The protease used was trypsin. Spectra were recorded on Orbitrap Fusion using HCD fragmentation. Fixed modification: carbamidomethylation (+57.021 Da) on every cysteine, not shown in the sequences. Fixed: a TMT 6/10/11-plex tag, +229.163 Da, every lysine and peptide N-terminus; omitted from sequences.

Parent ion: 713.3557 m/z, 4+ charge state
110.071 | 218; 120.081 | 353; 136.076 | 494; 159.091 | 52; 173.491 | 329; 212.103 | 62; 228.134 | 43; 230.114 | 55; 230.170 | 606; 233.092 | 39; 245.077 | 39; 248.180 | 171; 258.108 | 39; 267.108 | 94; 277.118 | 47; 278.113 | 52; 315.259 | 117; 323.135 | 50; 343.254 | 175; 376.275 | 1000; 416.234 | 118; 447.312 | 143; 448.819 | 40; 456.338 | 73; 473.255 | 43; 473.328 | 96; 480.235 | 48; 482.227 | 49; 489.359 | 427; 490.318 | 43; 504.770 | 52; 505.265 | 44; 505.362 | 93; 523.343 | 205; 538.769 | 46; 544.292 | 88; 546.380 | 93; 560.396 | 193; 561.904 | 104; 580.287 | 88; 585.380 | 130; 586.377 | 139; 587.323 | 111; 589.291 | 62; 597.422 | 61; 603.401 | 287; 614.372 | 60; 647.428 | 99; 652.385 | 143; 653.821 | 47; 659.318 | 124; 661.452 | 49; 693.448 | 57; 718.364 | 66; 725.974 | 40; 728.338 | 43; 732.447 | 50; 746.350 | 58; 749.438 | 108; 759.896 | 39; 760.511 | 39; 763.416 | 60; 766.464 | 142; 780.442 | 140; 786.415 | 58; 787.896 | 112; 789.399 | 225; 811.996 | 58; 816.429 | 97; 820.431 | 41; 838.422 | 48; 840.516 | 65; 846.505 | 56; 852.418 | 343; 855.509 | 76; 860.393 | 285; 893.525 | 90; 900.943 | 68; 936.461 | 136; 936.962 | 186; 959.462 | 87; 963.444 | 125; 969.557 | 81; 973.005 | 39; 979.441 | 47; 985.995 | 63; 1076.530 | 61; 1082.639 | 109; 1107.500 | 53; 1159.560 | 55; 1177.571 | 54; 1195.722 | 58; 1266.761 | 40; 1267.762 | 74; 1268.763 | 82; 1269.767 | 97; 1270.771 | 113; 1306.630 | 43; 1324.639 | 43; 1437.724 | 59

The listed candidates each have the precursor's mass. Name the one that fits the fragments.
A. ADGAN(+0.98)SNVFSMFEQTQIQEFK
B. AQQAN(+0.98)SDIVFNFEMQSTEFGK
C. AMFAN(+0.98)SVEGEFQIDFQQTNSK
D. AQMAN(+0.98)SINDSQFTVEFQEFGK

Answer: A

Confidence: near certain, 99%
Assigned peaks: imm. F at 120.081, tag ion at 230.170, y(1) at 376.275, b(2) at 416.234, b(3) at 473.255, y(2) at 523.343, b(4) at 544.292, y(3) at 652.385, b(5) at 659.318, b(6)-H2O at 728.338, b(6) at 746.350, y(4)-NH3 at 763.416, y(4) at 780.442, b(7) at 860.393, y(5) at 893.525, b(8) at 959.462